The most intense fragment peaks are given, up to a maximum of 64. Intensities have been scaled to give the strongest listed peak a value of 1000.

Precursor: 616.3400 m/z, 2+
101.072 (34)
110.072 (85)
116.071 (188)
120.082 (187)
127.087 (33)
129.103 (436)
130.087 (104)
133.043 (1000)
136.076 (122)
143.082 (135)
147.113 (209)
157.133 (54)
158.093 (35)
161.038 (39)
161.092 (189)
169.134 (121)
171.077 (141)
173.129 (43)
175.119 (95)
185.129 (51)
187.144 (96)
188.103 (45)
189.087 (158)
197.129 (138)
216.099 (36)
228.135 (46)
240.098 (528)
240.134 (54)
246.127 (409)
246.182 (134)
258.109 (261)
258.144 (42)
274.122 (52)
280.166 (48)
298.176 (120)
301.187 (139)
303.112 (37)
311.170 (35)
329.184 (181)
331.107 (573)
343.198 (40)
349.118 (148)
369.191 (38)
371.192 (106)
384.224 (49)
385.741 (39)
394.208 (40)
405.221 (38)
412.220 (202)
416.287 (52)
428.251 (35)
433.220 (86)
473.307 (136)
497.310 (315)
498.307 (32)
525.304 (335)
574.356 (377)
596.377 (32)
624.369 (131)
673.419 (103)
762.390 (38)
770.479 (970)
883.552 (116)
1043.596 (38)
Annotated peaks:
147.113 → y1 +K
246.182 → y2 +V
416.287 → y4 +GI
473.307 → y5 +G
574.356 → y6 +T
673.419 → y7 +V
770.479 → y8 +P
385.741 → y8^2
883.552 → y9 +L
1043.596 → y10 +C(+57.02)
189.087 → b2 +ST
349.118 → b3 +C(+57.02)
129.103 → y1-18
130.087 → y1-17
171.077 → b2-18
331.107 → b3-18
161.092 → a2
216.099 → internal TGG
228.135 → internal GGI
240.134 → internal VTG-18
258.144 → internal VTG
280.166 → internal PVT-18
298.176 → internal PVT
329.184 → internal TGGI
412.220 → internal PVTGG
525.304 → internal PVTGGI
133.043 → imm C(cam)
Candidate sequences: {"STC(+57.02)LPVTGGIVK": 0.99}
Modified residues: carbamidomethylation on C3 | Elemental formula: C53H94N14O17S | Bond coverage: 9 of 11 | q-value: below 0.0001 | Stretches of unproven order: S1-T2, G9-I10

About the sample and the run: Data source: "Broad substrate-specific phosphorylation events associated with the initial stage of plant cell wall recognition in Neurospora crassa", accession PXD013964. Sample origin: Neurospora crassa. Experimental condition: strain: FGSC 2489; genotype: wild type; medium: Vogel's salts, pre-grown on 2% sucrose; treatment: D-galacturonic acid + L-rhamnose; dose: 1 mM each; time: 2 minute. For digestion, trypsin was used. The peptides were measured on Q Exactive.